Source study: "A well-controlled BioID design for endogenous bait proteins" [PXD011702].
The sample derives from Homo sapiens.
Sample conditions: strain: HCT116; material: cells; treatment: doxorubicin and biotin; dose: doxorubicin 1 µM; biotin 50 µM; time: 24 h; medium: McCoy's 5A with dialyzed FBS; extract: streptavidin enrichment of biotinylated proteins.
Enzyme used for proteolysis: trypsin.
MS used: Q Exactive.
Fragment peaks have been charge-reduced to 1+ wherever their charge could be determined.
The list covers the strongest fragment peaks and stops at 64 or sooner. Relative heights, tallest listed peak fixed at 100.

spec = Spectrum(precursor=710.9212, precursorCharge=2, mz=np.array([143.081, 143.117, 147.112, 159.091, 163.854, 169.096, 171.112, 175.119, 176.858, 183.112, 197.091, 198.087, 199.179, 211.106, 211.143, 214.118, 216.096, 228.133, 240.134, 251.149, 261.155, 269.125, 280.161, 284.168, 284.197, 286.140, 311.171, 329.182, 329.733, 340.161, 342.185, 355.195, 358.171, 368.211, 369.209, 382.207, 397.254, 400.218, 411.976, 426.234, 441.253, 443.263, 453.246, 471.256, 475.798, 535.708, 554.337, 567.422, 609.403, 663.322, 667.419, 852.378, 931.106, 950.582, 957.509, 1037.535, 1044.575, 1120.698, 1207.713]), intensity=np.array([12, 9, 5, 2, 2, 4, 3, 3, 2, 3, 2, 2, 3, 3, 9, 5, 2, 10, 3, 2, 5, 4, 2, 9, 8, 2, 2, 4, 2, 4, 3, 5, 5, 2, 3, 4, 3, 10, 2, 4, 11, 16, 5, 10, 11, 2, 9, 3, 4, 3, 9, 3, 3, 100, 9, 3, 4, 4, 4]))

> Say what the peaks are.
147.112 y1, 284.168 y2, 397.254 y3, 609.403 y5, 950.582 y8, 475.798 y8++, 1120.698 y10, 1207.713 y11, 143.081 b2, 214.118 b3, 358.171 b5, 471.256 b6, 340.161 b5-H2O, 453.246 b6-H2O, 143.117 internal-GL-CO, 171.112 internal-GL, 198.087 internal-ASG-H2O, 211.143 internal-LP, 216.096 internal-ASG, 251.149 internal-IH, 329.182 internal-ASGL, 342.185 internal-PLM, 355.195 internal-SGLP, 441.253 internal-PLMV, 554.337 internal-PLMVI, 667.419 internal-PLMVII

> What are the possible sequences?
AAASGLPLMVIIHK [secure, 99%]

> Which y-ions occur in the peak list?
y1, y2, y3, y5, y8, y10 and y11.

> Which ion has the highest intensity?
m/z 950.582, ion y8, the last 8 residues (PLMVIIHK), charge 1+.

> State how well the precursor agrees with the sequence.
m/z (calc) = 710.9209; error = +0.5 ppm.

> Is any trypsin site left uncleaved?
There are none.